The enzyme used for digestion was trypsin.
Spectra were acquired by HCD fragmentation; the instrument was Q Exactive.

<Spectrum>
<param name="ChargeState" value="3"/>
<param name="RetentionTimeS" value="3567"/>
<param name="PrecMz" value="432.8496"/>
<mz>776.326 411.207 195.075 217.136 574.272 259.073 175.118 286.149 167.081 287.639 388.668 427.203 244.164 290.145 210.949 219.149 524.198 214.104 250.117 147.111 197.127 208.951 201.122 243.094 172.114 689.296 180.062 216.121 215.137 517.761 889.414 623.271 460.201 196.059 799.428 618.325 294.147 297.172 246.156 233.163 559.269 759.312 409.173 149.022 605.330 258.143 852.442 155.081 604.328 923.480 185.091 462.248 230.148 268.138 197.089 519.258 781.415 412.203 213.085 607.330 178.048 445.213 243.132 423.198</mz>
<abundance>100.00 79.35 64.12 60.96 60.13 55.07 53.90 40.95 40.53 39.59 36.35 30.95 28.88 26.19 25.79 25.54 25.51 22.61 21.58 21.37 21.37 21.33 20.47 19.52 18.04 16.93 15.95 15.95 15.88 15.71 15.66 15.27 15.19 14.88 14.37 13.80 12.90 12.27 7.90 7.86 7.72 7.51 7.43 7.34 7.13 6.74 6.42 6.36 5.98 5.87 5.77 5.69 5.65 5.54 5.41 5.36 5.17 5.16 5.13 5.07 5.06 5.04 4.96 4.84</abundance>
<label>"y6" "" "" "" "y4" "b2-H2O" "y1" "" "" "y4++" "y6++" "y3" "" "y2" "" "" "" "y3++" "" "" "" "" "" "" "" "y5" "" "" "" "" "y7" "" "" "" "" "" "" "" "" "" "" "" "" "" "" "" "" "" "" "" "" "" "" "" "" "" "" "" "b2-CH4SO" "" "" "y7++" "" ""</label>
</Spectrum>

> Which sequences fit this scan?
EM(ox)MISDFHDR
Assignment confidence: 90%
Competing matches: EMM(ox)ISDFHDR 5%
The fragments leave the site open.

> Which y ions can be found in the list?
y1, y2, y3, y4, y5, y6 and y7.